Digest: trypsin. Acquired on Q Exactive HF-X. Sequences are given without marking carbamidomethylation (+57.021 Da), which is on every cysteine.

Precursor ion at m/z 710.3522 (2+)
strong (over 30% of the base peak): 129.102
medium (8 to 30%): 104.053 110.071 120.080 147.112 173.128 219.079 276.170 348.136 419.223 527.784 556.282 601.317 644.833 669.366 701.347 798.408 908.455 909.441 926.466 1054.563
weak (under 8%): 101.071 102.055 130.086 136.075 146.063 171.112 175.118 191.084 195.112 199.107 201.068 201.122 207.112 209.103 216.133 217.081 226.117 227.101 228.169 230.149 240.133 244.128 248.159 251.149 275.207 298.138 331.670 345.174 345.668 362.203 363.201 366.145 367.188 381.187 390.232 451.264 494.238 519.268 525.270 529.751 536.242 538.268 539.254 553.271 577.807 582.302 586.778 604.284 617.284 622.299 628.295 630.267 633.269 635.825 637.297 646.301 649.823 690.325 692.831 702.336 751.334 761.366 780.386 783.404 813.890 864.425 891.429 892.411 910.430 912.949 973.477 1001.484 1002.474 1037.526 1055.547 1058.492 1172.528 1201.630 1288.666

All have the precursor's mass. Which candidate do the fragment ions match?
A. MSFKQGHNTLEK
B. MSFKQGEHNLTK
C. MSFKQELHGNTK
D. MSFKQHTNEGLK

C

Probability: 99%
Fragment ions: {"y1+": 147.112, "y2+": 248.159, "y3+": 362.203, "y4+": 419.223, "y5+": 556.282, "y6+": 669.366, "y7+": 798.408, "y8+": 926.466, "y9+": 1054.563, "y9++": 527.784, "y10+": 1201.630, "y10++": 601.317, "y11+": 1288.666, "y11++": 644.833, "b2+": 219.079, "b3+": 366.145, "b4+": 494.238, "b5+": 622.299, "b6+": 751.334, "b7+": 864.425, "b8+": 1001.484, "b9++": 529.751, "b10++": 586.778, "b11++": 637.297, "y1-H2O+": 129.102, "y1-NH3+": 130.086, "y2-H2O+": 230.149, "y3-NH3+": 345.174, "y5-H2O+": 538.268, "y5-NH3+": 539.254, "y8-H2O+": 908.455, "y8-NH3+": 909.441, "y9-NH3+": 1037.526, "y9-NH3++": 519.268, "y11-H2O++": 635.825, "b2-H2O+": 201.068, "b3-H2O+": 348.136, "b5-H2O+": 604.284, "b11-H2O++": 628.295, "a2+": 191.084, "parent-H2O++": 701.347, "internal LH": 251.149, "internal FK": 276.170, "internal SFK": 363.201, "Imm-Q": 101.071, "Imm-E": 102.055, "Imm-M": 104.053, "Imm-H": 110.071, "Imm-F": 120.080}